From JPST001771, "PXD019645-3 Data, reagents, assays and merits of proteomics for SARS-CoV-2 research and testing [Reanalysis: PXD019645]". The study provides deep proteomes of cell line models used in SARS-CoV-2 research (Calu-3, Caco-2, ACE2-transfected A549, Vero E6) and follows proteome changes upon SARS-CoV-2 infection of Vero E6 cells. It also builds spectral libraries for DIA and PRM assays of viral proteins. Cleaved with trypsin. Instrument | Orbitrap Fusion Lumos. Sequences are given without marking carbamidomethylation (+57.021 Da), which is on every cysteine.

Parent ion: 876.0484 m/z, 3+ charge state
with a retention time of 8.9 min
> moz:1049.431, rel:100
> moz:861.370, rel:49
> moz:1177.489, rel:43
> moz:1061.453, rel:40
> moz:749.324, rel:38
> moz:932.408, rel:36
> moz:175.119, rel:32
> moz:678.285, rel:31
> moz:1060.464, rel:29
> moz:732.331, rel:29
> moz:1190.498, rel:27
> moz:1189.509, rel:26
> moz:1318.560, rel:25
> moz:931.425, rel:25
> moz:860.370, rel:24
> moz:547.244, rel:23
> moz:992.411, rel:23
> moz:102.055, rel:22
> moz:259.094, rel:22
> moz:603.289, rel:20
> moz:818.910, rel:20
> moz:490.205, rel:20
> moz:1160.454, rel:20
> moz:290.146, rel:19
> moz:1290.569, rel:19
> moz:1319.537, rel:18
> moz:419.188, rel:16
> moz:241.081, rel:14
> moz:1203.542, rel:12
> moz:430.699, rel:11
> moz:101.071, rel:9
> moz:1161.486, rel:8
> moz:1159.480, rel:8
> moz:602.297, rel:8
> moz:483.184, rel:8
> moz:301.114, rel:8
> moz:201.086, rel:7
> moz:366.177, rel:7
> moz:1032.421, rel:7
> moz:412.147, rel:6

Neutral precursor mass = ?
2625.123 Da [(m/z − 1.00728) × 3].

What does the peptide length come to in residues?
23 residues.

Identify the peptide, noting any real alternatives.
QPGSHLEEAEEELQGDQAMQEDR, probability 99%

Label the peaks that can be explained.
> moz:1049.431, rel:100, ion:y9
> moz:861.370, rel:49, ion:b8-NH3
> moz:1177.489, rel:43, ion:y10
> moz:1061.453, rel:40, ion:b10-NH3
> moz:749.324, rel:38, ion:y6
> moz:932.408, rel:36, ion:b9-NH3
> moz:175.119, rel:32, ion:y1
> moz:678.285, rel:31, ion:y5
> moz:1060.464, rel:29, ion:y18++
> moz:732.331, rel:29, ion:b7-NH3
> moz:1190.498, rel:27, ion:b11-NH3
> moz:1189.509, rel:26, ion:b11-H2O
> moz:1318.560, rel:25, ion:b12-H2O
> moz:931.425, rel:25, ion:b9-H2O
> moz:860.370, rel:24, ion:none
> moz:547.244, rel:23, ion:y4
> moz:992.411, rel:23, ion:y8
> moz:102.055, rel:22, ion:Imm-E
> moz:259.094, rel:22, ion:int(EE)
> moz:603.289, rel:20, ion:b6-NH3
> moz:818.910, rel:20, ion:none
> moz:490.205, rel:20, ion:b5-NH3
> moz:1160.454, rel:20, ion:y10-NH3
> moz:290.146, rel:19, ion:y2
> moz:1290.569, rel:19, ion:y11
> moz:1319.537, rel:18, ion:b12-NH3
> moz:419.188, rel:16, ion:y3
> moz:241.081, rel:14, ion:int(EE-H2O)
> moz:1203.542, rel:12, ion:none
> moz:430.699, rel:11, ion:b8-H2O++
> moz:101.071, rel:9, ion:a1
> moz:1161.486, rel:8, ion:none
> moz:1159.480, rel:8, ion:y10-H2O
> moz:602.297, rel:8, ion:none
> moz:483.184, rel:8, ion:none
> moz:301.114, rel:8, ion:int(QGD)
> moz:201.086, rel:7, ion:int(EA)
> moz:366.177, rel:7, ion:b7-H2O++
> moz:1032.421, rel:7, ion:none
> moz:412.147, rel:6, ion:none

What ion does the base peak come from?
The peak at m/z 1049.431 is assigned to y9, which represents the last 9 residues (GDQAMQEDR), charge 1+.

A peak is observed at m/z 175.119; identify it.
The peak at m/z 175.119 belongs to y1, i.e. the last residue (R), charge 1+.